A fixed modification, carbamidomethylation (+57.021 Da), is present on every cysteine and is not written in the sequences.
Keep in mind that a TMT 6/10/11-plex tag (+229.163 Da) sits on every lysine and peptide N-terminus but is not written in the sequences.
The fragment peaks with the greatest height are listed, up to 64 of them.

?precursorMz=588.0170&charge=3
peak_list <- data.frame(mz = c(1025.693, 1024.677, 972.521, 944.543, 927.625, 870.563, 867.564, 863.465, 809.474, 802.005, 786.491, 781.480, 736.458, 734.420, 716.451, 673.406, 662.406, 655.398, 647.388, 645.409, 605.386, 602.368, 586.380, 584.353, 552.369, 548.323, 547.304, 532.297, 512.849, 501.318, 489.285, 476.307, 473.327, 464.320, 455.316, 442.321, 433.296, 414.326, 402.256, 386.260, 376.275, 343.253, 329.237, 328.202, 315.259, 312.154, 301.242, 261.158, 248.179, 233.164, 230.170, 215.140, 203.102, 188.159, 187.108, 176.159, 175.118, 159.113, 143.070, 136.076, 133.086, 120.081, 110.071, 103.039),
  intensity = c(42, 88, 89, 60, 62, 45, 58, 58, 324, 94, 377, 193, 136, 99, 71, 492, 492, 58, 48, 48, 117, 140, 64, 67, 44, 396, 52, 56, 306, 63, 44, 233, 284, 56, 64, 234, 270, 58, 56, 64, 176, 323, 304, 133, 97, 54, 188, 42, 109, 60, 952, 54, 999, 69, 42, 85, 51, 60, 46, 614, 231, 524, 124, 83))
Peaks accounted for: 230.170 = cleaved tag, 376.275 = y1, 402.256 = b2, 433.296 = y2, 473.327 = a3, 501.318 = b3, 548.323 = y3, 584.353 = b4-H2O, 602.368 = b4, 645.409 = a5, 647.388 = y4, 655.398 = b5-H2O, 673.406 = b5, 734.420 = y5, 786.491 = b6, 863.465 = y6
Proposed sequence: ATVTALIESVDGK, probability 99%
Modified residues: only the fixed ones; Error: +0.1 ppm; Share of listed intensity explained: 33%; Bond coverage: 11 of 12; Observed mass: 1761.029 Da; Order not fixed by the main ion series: A1-T2

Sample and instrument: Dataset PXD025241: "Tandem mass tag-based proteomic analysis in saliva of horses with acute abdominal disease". The sample originates from Equus caballus. Saliva collected by Salivette; acetone precipitation, DTT reduction, iodoacetamide alkylation, trypsin digestion, TMT 6-plex labelling with pooled internal standard; nano-LC (UltiMate 3000 RSLCnano) with Q Exactive Plus MS/MS. Recorded for this sample: material: saliva; mixed conditions: acute abdominal disease and healthy horses with pooled internal standard. Digestion protease: trypsin. The experiment used Q Exactive Plus as its mass spectrometer.